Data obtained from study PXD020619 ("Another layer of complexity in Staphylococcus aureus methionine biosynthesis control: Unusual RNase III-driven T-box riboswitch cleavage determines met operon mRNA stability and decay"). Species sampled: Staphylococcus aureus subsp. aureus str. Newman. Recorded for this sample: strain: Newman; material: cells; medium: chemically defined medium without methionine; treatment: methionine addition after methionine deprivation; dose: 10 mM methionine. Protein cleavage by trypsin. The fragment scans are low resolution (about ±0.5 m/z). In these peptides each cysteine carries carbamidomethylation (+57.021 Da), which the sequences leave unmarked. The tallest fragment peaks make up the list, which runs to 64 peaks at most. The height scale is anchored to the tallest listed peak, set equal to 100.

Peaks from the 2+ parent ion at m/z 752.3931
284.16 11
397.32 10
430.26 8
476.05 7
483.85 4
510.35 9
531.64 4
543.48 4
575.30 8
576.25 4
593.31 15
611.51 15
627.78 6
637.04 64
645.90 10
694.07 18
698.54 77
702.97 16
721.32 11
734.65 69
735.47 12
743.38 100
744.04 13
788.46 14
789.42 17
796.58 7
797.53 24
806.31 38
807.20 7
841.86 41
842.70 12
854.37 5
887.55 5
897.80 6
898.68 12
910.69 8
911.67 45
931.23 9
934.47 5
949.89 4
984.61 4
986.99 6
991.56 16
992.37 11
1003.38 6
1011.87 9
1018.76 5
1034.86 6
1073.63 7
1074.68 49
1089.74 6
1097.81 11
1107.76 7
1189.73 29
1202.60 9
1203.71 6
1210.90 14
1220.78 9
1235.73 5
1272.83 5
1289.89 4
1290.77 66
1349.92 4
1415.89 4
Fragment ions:
284.16  y2+
397.32  y3+
510.35  y4+
611.51  y5+
698.54  y6+
797.53  y7+
911.67  y8+
1074.68  y9+
1189.73  y10+
1290.77  y11+
645.90  y11++
702.97  y12++
430.26  b4+
593.31  b5+
806.31  b7+
1107.76  b10+
1220.78  b11+
1349.92  b12+
1272.83  y11-H2O+
637.04  y11-H2O++
694.07  y12-H2O++
575.30  b5-H2O+
788.46  b7-H2O+
789.42  b7-NH3+
1089.74  b10-H2O+
743.38  precursor-H2O++
807.20  b7+ isotope
Likeliest peptide: VNTDYNVSTLIEK(+8) (confident, 99%)
Modified residues: a heavy SILAC label on K13
Elemental formula: C59[13C]6H106N14[15N]2O24
Calculated mass: 1502.7708 Da
Precursor mass error: +0.6 ppm
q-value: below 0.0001
Species: Staphylococcus aureus
Residues whose order the peaks leave open: none